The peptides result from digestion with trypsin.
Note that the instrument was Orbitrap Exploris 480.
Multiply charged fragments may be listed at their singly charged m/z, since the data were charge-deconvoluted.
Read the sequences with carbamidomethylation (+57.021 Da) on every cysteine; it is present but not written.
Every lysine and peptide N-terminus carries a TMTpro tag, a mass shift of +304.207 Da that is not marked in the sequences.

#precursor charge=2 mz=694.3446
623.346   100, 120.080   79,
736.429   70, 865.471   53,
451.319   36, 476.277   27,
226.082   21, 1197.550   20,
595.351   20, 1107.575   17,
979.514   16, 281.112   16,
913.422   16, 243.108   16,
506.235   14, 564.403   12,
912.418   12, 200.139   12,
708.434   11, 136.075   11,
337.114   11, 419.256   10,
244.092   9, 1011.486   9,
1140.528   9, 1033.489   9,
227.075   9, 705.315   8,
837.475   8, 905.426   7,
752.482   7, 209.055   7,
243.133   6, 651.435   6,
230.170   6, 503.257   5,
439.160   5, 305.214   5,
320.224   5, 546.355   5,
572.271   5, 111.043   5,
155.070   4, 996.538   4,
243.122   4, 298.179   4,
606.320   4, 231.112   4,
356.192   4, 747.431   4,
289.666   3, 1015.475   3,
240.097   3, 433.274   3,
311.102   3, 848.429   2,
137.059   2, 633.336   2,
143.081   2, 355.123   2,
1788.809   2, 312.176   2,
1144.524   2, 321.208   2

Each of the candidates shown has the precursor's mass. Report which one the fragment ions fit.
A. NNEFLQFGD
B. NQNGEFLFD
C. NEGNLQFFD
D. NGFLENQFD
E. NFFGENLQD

Answer: D, NGFLENQFD. Counting the matched b and y ions gives 1 for A, 3 for B, 3 for C, 8 for D and 1 for E.

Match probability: 99%
Annotated peaks: 120.080 F immonium, 226.082 EN-H2O internal, 243.108 NQ internal, 243.133 LE internal, 244.092 EN internal, 281.112 y2, 305.214 intact tag, 419.256 b1, 476.277 b2, 595.351 a3, 606.320 b3-NH3, 623.346 b3, 708.434 a4, 736.429 b4, 837.475 a5, 865.471 b5, 979.514 b6, 1107.575 b7